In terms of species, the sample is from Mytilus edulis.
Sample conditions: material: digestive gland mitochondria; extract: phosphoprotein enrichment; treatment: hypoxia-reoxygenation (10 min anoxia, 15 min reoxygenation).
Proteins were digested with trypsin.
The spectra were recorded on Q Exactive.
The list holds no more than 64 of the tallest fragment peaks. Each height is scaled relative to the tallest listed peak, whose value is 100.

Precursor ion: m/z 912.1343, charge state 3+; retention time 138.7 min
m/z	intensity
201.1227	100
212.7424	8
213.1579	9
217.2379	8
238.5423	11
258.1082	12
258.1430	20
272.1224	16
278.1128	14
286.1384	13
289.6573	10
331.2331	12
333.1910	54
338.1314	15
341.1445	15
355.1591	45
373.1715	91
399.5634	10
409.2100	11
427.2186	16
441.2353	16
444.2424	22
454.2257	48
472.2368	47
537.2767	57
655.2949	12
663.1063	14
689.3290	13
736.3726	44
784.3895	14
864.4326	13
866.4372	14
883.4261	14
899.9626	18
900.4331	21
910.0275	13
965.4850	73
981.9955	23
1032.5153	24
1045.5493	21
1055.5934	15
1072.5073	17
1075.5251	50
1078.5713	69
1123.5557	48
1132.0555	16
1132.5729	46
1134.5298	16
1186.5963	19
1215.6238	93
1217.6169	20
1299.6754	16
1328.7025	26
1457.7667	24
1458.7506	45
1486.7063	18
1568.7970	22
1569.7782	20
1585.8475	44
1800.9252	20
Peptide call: SLGDVLSTYNVQELHLTQAQGFWK
Certainty: high
Lower-ranked matches: none found
PTMs: none
Formula: C124H188N32O38
Share of listed intensity explained: 67%
Bonds covered: 15 of 23
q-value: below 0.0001
Protein match: PIGT (MEDL_1361, A0A8S3PQI4)
Organism: Mytilus edulis
Peaks accounted for:
mz,ion
201.1227,b_2
213.1579,internal VL
258.1082,internal QE
258.1430,b_3
272.1224,internal GDV
278.1128,internal YN
286.1384,internal LGD
333.1910,y_2
355.1591,b_4-18
373.1715,b_4
444.2424,a_5
454.2257,b_5-18
472.2368,b_5
537.2767,y_4
736.3726,y_6
784.3895,y_13-18^2
864.4326,y_7
899.9626,y_15^2
965.4850,y_8
1032.5153,b_10-18
1075.5251,y_18^2
1078.5713,y_9
1123.5557,y_19-17^2
1132.5729,b_11-17
1215.6238,y_10
1328.7025,y_11
1457.7667,y_12
1568.7970,y_13-17